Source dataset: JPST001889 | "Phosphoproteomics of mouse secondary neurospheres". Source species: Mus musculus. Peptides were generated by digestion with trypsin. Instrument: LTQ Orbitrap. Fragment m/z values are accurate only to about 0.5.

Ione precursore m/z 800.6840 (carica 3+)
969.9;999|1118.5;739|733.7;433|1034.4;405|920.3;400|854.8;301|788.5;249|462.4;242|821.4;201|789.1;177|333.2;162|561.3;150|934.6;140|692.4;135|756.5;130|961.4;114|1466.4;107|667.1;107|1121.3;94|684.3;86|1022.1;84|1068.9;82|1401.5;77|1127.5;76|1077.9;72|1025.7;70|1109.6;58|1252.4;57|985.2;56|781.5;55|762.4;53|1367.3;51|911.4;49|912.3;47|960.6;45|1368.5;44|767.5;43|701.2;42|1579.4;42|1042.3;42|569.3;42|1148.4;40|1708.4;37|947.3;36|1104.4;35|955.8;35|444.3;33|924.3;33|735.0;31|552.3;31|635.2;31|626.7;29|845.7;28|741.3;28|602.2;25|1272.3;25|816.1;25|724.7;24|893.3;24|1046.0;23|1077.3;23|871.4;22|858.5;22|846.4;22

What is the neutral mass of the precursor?
That works out to 2399.030 Da: (m/z − 1.00728) × 3.

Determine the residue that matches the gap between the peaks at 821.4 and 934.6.
The difference is 113.2, which corresponds to leucine or isoleucine (L/I), residue mass 113.1.

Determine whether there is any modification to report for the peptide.
Yes (phosphorylation on S4).

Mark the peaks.
- 333.2: y3
- 462.4: y4
- 561.3: y5
- 692.4: y6
- 821.4: y7
- 934.6: y8
- 1148.4: y10
- 667.1: b5
- 893.3: b7
- 1022.1: b8
- 1121.3: b9
- 1252.4: b10
- 626.7: b10 2+
- 1367.3: b11
- 684.3: b11 2+
- 1466.4: b12
- 733.7: b12 2+
- 854.8: b14 2+
- 920.3: b15 2+
- 969.9: b16 2+
- 1034.4: b17 2+
- 1077.9: b18 2+
- 444.3: y4-H2O
- 858.5: y15-H2O 2+
- 569.3: b5-H3PO4
- 924.3: b8-H3PO4
- 1104.4: b9-NH3
- 635.2: b11-H3PO4 2+
- 724.7: b12-H2O 2+
- 741.3: b13-H3PO4 2+
- 781.5: b13-H2O 2+
- 871.4: b15-H3PO4 2+
- 911.4: b15-H2O 2+
- 1068.9: b18-H2O 2+
- 1118.5: b19-H2O 2+
- 961.4: b16-H2O 2+ or b16-NH3 2+

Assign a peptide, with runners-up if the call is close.
QQDS[+79.9663]QPEEVMDVLEMVESVK
Reliability: confident, 99%
Alternative assignments: none in contention

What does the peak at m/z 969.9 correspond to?
The peak at m/z 969.9 is b16 2+: the first 16 residues (QQDSQPEEVMDVLEMV), charge 2+.

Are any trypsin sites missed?
Zero.

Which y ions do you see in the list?
y3, y4, y5, y6, y7, y8 and y10.

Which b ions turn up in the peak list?
b5, b7, b8, b9, b10, b11, b12, b14, b15, b16, b17 and b18.